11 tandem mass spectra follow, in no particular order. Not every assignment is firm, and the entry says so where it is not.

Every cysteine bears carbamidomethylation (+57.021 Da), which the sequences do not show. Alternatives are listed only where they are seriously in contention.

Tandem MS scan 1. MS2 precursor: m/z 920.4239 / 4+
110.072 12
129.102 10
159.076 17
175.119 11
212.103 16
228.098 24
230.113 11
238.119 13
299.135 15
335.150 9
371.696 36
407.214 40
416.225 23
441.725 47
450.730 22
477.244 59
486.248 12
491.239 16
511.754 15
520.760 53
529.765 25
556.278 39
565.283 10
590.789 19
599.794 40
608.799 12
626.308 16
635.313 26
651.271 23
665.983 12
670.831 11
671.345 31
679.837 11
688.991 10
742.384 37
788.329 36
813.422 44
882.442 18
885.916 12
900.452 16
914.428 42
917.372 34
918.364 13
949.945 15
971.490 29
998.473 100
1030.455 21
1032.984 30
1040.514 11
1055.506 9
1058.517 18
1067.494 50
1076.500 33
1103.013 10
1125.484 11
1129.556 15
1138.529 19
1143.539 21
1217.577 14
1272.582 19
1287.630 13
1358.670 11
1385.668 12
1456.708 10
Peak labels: 175.12: y1 +R, 335.15: y2 +C, 491.24: y4 +GV, 651.27: y5 +C, 788.33: y6 +H, 917.37: y7 +E, 1030.46: y8 +L, 1143.54: y9 +L, 1272.58: y10 +E, 1385.67: y11 +L, 1456.71: y12 +A, 885.92: y16²⁺, 914.43: y17²⁺ +G, 949.95: y18²⁺ +A, 998.47: y19²⁺ +P, 665.98: y19³⁺, 1125.48: y21²⁺ +SS[Phospho], 416.23: b4, 671.35: b7 +PSA, 742.38: b8 +A, 371.70: b8²⁺, 813.42: b9 +A, 407.21: b9²⁺, 900.45: b10 +S, 450.73: b10²⁺, 971.49: b11 +A, 486.25: b11²⁺, 1058.52: b12 +S, 529.77: b12²⁺, 1129.56: b13 +A, 565.28: b13²⁺, 608.80: b14²⁺ +S, 1287.63: b15 +A, 1358.67: b16 +A, 679.84: b16²⁺, 1032.98: y20-H3PO4²⁺, 1076.50: y21-H3PO4²⁺, 882.44: b10-H2O, 441.73: b10-H2O²⁺, 477.24: b11-H2O²⁺, 1040.51: b12-H2O, 520.76: b12-H2O²⁺, 556.28: b13-H2O²⁺, 599.79: b14-H2O²⁺, 635.31: b15-H2O²⁺, 670.83: b16-H2O²⁺, 159.08: SA internal, 212.10: SAA-H2O internal, 230.11: SAA internal, 110.07: Imm-H, 918.36: y7 iso1
Putative peptide: RSTAPSAAASASASAAASS[Phospho]PAGGGAEALELLEHCGVCR
Certainty: 95%
Mass error: +2.8 ppm | Stretches of unproven order: R1-A4, P5-A7, S18-S19, G23-E26, G35-V36

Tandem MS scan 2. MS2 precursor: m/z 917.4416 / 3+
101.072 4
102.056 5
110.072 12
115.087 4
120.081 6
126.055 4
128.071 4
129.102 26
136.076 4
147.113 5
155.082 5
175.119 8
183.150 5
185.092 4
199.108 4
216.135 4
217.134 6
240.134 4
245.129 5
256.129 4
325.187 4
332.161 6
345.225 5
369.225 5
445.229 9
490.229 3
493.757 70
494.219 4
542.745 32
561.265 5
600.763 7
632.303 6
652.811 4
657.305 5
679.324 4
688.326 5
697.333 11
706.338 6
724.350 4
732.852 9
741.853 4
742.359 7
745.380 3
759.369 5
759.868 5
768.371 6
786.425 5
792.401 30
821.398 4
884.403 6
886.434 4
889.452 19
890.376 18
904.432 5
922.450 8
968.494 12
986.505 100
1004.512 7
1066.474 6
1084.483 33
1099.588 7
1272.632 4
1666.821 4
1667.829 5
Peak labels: no ion series assigned
Putative peptide: no peptide assigned

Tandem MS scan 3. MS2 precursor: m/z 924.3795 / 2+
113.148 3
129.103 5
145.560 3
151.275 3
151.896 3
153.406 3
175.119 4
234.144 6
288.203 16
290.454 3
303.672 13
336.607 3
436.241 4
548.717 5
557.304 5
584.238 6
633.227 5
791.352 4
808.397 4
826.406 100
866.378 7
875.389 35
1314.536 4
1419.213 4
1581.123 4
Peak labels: no ion series assigned
Putative peptide: unknown

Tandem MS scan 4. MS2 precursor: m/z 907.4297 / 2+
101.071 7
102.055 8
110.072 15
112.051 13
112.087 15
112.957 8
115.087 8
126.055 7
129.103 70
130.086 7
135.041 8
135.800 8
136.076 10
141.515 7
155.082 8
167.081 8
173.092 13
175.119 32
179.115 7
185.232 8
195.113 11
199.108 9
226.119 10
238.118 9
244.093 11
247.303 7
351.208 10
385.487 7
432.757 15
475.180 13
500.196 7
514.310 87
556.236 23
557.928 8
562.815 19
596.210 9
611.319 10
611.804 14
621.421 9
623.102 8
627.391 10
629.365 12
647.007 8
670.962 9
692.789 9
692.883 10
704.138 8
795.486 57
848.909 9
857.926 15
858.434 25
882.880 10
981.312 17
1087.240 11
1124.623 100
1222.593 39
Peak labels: no ion series assigned
Putative peptide: no reliable match

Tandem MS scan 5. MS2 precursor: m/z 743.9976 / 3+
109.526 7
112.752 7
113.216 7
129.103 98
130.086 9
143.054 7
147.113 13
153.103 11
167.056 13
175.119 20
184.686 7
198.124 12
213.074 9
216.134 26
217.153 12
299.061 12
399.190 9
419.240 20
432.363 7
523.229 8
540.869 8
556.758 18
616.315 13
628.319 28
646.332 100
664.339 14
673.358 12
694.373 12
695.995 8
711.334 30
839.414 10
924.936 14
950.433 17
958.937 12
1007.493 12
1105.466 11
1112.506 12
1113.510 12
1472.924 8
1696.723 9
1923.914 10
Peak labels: no ion series assigned
Putative peptide: not identified

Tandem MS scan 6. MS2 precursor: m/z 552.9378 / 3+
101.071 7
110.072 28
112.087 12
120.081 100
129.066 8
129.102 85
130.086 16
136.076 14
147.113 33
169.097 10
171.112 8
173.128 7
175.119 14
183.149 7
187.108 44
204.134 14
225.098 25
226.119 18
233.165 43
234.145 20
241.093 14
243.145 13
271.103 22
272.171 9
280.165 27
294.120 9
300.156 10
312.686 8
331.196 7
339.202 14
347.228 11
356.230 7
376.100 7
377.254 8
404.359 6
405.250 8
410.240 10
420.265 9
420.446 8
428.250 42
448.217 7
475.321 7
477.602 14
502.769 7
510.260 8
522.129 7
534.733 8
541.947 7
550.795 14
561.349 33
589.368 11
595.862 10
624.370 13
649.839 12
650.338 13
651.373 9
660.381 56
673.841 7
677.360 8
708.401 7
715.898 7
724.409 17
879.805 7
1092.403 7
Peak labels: no ion series assigned
Putative peptide: unassigned

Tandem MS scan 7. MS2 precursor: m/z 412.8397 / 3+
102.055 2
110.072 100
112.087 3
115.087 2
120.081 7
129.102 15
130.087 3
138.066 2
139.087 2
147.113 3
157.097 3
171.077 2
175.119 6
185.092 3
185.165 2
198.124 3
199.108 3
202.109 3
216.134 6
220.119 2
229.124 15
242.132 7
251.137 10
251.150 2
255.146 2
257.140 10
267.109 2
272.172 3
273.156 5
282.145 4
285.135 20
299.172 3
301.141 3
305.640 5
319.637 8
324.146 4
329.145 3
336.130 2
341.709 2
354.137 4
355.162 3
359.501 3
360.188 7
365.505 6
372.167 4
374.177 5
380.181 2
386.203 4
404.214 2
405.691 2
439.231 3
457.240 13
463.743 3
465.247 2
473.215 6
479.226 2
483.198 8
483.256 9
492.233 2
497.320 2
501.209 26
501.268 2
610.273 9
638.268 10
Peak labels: 147.11: y1 +K, 285.14: b2 +HF, 372.17: b3 +S, 501.21: b4 +E, 638.27: b5 +H, 319.64: b5²⁺, 129.10: y1-H2O, 130.09: y1-NH3, 216.13: y2-H3PO4, 404.21: y4-H3PO4, 501.27: y5-H3PO4, 251.14: y5-H3PO4²⁺, 483.20: b4-H2O, 257.14: a2, 473.22: a4, 610.27: a5, 380.18: p-H3PO4³⁺, 157.10: PS-CO internal, 185.09: PS internal, 267.11: EH internal, 336.13: SEH-H2O internal, 354.14: SEH internal, 102.06: Imm-E, 110.07: Imm-H, 120.08: Imm-F
Putative peptide: HFSEHPSTS[Phospho]K
Certainty: 50%
Alternatives: HFSEHPS[Phospho]TSK [35%]; HFSEHPST[Phospho]SK [15%]
The doubt is over which residue is modified.

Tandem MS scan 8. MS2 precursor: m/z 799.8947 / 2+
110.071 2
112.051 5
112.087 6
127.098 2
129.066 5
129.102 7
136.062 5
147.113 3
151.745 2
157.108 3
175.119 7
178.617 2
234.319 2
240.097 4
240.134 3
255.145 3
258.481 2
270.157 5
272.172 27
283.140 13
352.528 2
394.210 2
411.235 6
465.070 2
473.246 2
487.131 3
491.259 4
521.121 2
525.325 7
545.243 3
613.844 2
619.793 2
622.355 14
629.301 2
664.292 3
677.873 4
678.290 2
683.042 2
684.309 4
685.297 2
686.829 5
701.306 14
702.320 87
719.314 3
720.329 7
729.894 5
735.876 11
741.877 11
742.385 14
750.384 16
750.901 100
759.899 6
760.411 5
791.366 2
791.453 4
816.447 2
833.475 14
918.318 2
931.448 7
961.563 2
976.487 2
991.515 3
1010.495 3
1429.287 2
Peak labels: no ion series assigned
Putative peptide: unknown

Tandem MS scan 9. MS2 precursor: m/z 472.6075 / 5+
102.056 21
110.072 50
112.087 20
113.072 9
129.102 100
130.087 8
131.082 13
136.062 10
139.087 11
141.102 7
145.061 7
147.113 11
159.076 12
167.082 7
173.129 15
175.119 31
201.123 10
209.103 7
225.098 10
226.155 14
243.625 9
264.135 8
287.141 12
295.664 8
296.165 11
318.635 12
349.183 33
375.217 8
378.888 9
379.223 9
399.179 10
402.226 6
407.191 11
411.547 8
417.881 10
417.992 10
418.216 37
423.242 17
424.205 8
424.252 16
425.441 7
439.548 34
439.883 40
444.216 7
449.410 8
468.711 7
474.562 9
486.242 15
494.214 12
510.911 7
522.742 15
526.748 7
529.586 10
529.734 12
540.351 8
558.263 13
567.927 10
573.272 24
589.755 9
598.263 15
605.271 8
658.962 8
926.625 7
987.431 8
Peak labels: no ion series assigned
Putative peptide: no peptide assigned

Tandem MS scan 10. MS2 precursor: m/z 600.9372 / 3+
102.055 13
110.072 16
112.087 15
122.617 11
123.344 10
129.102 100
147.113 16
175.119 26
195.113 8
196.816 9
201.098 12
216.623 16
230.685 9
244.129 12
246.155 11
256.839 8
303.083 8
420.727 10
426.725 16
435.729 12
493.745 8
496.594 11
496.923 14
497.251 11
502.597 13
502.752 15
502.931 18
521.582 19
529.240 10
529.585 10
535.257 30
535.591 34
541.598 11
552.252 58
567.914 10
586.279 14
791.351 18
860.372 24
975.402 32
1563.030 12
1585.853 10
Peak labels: no ion series assigned
Putative peptide: unassigned

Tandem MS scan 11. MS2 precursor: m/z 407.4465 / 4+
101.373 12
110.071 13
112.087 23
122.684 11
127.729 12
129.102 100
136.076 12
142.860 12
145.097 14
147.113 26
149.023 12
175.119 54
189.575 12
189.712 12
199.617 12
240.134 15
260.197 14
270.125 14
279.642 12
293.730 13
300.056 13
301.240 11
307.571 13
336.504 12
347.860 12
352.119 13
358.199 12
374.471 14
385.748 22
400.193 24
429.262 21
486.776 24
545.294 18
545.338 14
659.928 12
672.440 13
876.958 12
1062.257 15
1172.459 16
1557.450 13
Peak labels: no ion series assigned
Putative peptide: no confident match

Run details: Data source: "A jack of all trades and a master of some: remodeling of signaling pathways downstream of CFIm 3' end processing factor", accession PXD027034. The sample was obtained from Homo sapiens. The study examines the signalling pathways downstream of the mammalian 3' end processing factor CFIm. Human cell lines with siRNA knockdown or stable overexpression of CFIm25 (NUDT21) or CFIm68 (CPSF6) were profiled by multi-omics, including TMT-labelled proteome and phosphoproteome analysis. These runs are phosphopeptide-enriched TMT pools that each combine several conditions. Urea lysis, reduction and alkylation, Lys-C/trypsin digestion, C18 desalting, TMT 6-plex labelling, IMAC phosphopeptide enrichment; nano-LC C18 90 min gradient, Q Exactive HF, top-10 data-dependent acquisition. The mass spectrometer used for acquisition was Q Exactive HF.